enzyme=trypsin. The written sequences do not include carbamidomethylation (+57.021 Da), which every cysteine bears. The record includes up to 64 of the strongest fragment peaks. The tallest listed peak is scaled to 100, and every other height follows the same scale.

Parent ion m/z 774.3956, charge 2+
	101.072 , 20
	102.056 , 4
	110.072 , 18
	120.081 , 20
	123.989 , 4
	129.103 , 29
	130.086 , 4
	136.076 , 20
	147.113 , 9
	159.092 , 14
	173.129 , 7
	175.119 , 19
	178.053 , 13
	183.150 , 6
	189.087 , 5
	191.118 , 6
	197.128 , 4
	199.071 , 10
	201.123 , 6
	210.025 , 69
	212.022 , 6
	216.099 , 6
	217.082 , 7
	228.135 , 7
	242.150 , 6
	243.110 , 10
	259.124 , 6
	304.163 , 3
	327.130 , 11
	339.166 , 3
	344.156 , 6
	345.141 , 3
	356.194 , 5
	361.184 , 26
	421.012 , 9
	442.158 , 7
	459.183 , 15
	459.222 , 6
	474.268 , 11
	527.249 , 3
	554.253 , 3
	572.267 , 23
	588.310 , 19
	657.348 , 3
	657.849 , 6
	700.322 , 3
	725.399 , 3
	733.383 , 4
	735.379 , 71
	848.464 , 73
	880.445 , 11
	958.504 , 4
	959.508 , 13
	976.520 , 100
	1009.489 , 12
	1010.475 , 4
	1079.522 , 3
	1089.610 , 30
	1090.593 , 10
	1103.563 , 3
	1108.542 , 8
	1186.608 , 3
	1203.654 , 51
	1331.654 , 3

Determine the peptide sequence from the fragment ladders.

The precursor at m/z 774.3956, charge 2+, has a neutral mass of 1546.777 Da.

y ladder as read from the C-terminus, with water plus a proton (19.018) as the base:
y1 175.119: +156.101 = R
y2 304.163: +129.044 = E
y3 361.184: +57.021 = G
y4 474.268: +113.084 = L/I
y5 588.310: +114.042 = N
y6 735.379: +147.069 = F
y7 848.464: +113.085 = L/I
y8 976.520: +128.056 = Q
y9 1089.610: +113.090 = L/I
y10 1203.654: +114.044 = N
End of the y ladder to MH+: 344.13 = a gap (residues unknown)

b ladder (N-terminus first), start = proton (1.007):
b2 217.082: +216.075 = a gap consistent with D + T, or E + S
b3 345.141: +128.059 = Q
b4 459.183: +114.042 = N
b5 572.267: +113.084 = L/I
b6 700.322: +128.055 = Q

So far the sequence reads <gap 216.075>QNLQLFNLGER, with masses in place of the unread parts. L is written for L/I.

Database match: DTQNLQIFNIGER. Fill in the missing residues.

- DT: calculated 216.075, observed 216.075
The whole peptide comes to 1546.774 Da, against 1546.777 measured.

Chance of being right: 0.99
Fragment ions: 976.520 = y8, 848.464 = y7, 735.379 = y6, 1203.654 = y10, 1089.610 = y9, 361.184 = y3, 572.267 = b5, 120.081 = imm(F), 101.072 = imm(Q), 588.310 = y5, 175.119 = y1, 459.183 = b4, 474.268 = y4, 327.130 = b3-H2O, 243.110 = int. QN, 199.071 = b2-H2O, 228.135 = int. NL, 217.082 = b2, 442.158 = b4-NH3, 657.849 = y11-NH3++, 344.156 = y3-NH3, 242.150 = int. LQ, 189.087 = a2, 356.194 = int. QNL, 102.056 = imm(E), 958.504 = y8-H2O, 554.253 = b5-H2O, 345.141 = b3, 700.322 = b6, 304.163 = y2, 657.348 = y11-H2O++